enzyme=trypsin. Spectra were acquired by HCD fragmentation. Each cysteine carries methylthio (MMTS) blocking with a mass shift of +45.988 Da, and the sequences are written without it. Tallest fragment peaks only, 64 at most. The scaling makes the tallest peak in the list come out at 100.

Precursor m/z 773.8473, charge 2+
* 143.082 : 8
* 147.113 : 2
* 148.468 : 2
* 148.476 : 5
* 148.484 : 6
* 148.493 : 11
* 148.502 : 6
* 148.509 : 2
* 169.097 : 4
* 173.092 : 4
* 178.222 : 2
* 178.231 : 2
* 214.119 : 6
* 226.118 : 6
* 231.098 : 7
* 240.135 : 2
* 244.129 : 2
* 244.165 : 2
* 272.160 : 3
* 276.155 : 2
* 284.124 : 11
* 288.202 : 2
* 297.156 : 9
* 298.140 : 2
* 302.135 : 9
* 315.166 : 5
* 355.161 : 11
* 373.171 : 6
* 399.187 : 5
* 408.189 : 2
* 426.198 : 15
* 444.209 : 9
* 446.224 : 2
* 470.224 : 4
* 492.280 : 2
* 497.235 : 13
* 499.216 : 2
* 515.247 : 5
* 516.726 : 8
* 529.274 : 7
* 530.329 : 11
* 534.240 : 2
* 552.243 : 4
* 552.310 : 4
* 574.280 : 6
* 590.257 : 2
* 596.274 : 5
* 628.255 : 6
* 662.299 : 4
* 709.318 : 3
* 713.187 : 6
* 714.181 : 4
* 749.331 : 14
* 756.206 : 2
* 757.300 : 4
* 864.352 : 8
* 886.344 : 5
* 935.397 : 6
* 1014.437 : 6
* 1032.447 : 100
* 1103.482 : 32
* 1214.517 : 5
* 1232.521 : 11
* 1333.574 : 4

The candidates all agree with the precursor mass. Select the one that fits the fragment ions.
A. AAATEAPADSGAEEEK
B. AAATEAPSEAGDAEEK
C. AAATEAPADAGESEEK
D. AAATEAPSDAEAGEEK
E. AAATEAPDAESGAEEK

Answer: A
Match counts for b and y ions: 18 for A, 14 for B, 16 for C, 16 for D and 16 for E.

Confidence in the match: confident, 99%
Peak labels: 147.113 y1 | 276.155 y2 | 534.240 y4 | 662.299 y6 | 749.331 y7 | 864.352 y8 | 935.397 y9 | 1032.447 y10 | 516.726 y10^2 | 1103.482 y11 | 552.243 y11^2 | 1232.521 y12 | 1333.574 y13 | 143.082 b2 | 214.119 b3 | 315.166 b4 | 444.209 b5 | 515.247 b6 | 1014.437 y10-H2O | 1214.517 y12-H2O | 297.156 b4-H2O | 426.198 b5-H2O | 497.235 b6-H2O | 169.097 int. AP | 173.092 int. AT | 226.118 int. AAT-H2O | 231.098 int. TE | 240.135 int. APA | 244.129 int. AAT | 284.124 int. PAD | 298.140 int. EAP | 302.135 int. ATE | 355.161 int. APAD | 373.171 int. AATE | 399.187 int. TEAP | 499.216 int. PADSGA